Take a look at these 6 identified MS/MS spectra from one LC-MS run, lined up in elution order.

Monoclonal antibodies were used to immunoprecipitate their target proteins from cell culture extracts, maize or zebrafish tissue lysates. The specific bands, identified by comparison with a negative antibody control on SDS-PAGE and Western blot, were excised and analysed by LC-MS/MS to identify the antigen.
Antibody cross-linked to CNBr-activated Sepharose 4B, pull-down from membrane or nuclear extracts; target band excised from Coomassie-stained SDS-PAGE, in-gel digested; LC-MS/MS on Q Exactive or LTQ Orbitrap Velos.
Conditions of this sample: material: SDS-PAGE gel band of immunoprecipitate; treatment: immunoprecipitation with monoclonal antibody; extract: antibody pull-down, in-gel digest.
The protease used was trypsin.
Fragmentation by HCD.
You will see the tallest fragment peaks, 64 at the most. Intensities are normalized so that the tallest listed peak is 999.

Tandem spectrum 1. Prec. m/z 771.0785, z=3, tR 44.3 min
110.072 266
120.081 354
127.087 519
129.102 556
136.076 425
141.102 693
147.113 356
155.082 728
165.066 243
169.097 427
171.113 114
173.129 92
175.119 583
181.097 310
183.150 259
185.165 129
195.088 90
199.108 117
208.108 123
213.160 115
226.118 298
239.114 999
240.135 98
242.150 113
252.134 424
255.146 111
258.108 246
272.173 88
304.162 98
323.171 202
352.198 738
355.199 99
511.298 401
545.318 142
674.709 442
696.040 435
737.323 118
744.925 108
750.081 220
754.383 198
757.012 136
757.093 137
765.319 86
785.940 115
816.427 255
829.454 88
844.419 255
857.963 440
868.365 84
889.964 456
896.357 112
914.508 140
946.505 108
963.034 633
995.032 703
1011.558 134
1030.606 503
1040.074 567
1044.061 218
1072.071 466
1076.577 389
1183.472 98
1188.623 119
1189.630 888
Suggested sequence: APGPPLGSM[Oxidation]AALRPPLEEPAAPR
Probability correct: 90%
Calculated monoisotopic mass: 2310.2154 Da
Bonds covered: 9 of 22
Species: Homo sapiens
Assignments: y19^2 995.032, a2 141.102, y19-CH4SO^2 963.034, y1 175.119, y21-CH4SO^2 1040.074, y21^2 1072.071, y17^2 889.964, y17-CH4SO^2 857.963, y20^3 696.040, b2 169.097, PGP internal 252.134, y5 511.298, y10 1076.577, b3 226.118, b4 323.171, y18-CH4SO^2 914.508, b3-H2O 208.108, y2-NH3 255.146, y18^2 946.505, PLGS internal 355.199, PAA internal 240.135, y2 272.173

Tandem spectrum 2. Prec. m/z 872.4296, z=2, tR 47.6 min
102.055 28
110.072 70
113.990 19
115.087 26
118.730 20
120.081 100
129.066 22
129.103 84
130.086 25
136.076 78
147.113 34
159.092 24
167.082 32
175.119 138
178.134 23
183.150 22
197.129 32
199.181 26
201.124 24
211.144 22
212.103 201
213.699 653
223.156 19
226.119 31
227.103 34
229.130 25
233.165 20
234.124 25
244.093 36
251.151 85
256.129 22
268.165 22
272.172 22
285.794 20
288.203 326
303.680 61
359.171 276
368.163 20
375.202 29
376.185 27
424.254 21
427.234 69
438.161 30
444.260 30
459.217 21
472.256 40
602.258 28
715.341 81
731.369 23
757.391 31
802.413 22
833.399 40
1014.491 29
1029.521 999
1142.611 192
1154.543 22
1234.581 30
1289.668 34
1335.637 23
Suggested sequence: GGEPNFLPVTEEADIR
Probability correct: 90%
Calculated monoisotopic mass: 1742.8475 Da
Bonds covered: 7 of 15
Species: Homo sapiens
Assignments: y9 1029.521, y2 288.203, PNF internal 359.171, PN internal 212.103, y10 1142.611, y1 175.119, F immonium 120.081, b7 715.341, PNFL internal 472.256, y7 833.399, b3 244.093, y11 1289.668, EP internal 227.103, PV internal 197.129, b5-NH3 438.161, NFL internal 375.202, b6 602.258, E immonium 102.055, VT internal 201.124, LP internal 211.144, LP-CO internal 183.150

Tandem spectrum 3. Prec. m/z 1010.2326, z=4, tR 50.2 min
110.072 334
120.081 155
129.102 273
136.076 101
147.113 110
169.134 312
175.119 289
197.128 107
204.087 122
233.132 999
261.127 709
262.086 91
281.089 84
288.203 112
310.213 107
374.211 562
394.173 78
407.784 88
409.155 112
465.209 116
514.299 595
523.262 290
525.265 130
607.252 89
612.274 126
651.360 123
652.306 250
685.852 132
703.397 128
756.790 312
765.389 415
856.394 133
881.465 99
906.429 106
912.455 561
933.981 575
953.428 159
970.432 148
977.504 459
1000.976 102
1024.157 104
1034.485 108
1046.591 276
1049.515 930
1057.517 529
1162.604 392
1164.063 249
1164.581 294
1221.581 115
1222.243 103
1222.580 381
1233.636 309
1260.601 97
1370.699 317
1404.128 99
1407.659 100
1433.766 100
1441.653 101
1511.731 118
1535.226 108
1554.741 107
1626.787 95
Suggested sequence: M[Oxidation]LLDSEQHPC[Carbamidomethyl]QLKDNVC[Carbamidomethyl]SPGGATIHALHFLESGGFR
Probability correct: 90%
Calculated monoisotopic mass: 4036.8982 Da
Bonds covered: 17 of 35
Species: Homo sapiens
Assignments: a2 233.132, y9 1049.515, b2 261.127, y18^2 933.981, b3 374.211, y8 912.455, y20^2 1057.517, y19^2 977.504, y7 765.389, y10 1162.604, y33^3+i 1222.580, H immonium 110.072, y12 1370.699, y11 1233.636, y5 523.262, y1 175.119, y6 652.306, y22^2 1164.063, F immonium 120.081, b8 970.432, b14^2 856.394, y12^2 685.852, y9^2 525.265, y23^2 1221.581, b3-CH4SO 310.213, b2-CH4SO 197.128, b28-H2O^2 1554.741, b8-CH4SO 906.429, y33^3 1222.243

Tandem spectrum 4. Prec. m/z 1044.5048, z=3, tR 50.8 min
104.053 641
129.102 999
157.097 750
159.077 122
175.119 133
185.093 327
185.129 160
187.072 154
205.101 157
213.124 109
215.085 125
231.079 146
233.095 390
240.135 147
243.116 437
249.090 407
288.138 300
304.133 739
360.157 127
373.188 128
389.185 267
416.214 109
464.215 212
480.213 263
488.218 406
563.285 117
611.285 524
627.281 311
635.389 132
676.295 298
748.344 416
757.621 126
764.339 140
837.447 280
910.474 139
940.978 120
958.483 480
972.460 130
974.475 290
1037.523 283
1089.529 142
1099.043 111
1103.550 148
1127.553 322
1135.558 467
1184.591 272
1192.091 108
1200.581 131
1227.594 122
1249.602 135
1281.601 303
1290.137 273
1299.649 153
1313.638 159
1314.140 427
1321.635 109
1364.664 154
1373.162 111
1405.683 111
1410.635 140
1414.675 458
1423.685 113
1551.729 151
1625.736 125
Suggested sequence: GVM[Oxidation]TTGSDIGFSVIQAHDVQNPLHFGEMK
Probability correct: 90%
Calculated monoisotopic mass: 3130.4852 Da
Bonds covered: 13 of 28
Species: Homo sapiens
Assignments: a2 129.102, b2 157.097, b3 304.133, M immonium 104.053, y5 611.285, y8 958.483, y12 1414.675, y24^2+i 1314.140, y6 748.344, M[Oxidation]T internal 249.090, b5-H2O 488.218, y20^2 1127.553, y3-H2O 389.185, y4 464.215, y24^2 1313.638, GE internal 187.072, y11 1299.649, y13 1551.729, b3-CH4SO 240.135, M[Oxidation]T-H2O internal 231.079, y10 1200.581, TG internal 159.077, y19^2 1099.043, y26-H2O^2 1405.683

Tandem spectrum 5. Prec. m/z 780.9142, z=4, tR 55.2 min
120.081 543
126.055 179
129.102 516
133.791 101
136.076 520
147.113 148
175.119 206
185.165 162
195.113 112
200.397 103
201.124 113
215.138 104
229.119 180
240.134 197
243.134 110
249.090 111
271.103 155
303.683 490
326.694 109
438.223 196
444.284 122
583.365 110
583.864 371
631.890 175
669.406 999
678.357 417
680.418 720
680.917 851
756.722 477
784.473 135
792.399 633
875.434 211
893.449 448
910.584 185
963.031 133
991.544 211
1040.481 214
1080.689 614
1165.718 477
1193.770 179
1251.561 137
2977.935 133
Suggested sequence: RLTGSYNTM[Oxidation]VGNNEGSMVLGLKLPNLLGR
Probability correct: 90%
Calculated monoisotopic mass: 3119.6220 Da
Bonds covered: 12 of 28
Species: Homo sapiens
Assignments: y6 669.406, b7 792.399, y10 1080.689, Y immonium 136.076, b8 893.449, b6 678.357, b9 1040.481, y19^2 991.544, b8-H2O 875.434, y1 175.119, b8-H2O^2 438.223, y8 910.584, y11 1193.770, y15^2 784.473, y18^2 963.031, TM[Oxidation] internal 249.090, y6-NH3^2 326.694, LT internal 215.138

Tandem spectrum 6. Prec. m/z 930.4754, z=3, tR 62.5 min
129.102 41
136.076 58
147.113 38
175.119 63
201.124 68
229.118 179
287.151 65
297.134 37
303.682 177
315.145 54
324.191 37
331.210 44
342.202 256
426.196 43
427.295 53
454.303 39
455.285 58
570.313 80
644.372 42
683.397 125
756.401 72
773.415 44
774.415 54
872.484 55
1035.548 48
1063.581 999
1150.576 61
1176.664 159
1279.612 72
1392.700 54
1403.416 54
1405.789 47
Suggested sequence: QWIQGGKQETQLLEDYVEAIEGVR
Probability correct: 90%
Calculated monoisotopic mass: 2788.4032 Da
Bonds covered: 10 of 23
Species: Homo sapiens
Assignments: y11 1279.612, a2 287.151, y1 175.119, y10 1150.576, Y immonium 136.076, y8 872.484, y12 1392.700, b2 315.145, y9 1035.548, y3 331.210, y7 773.415, y6 644.372, b2-H2O 297.134
Another precursor seems to contribute: EVILDLIPYESIVVTR (2+, m/z 930.03): b2 229.118, b3 342.202, b4 455.285, b5 570.313, b6 683.397, y9 1063.581, y10 1176.664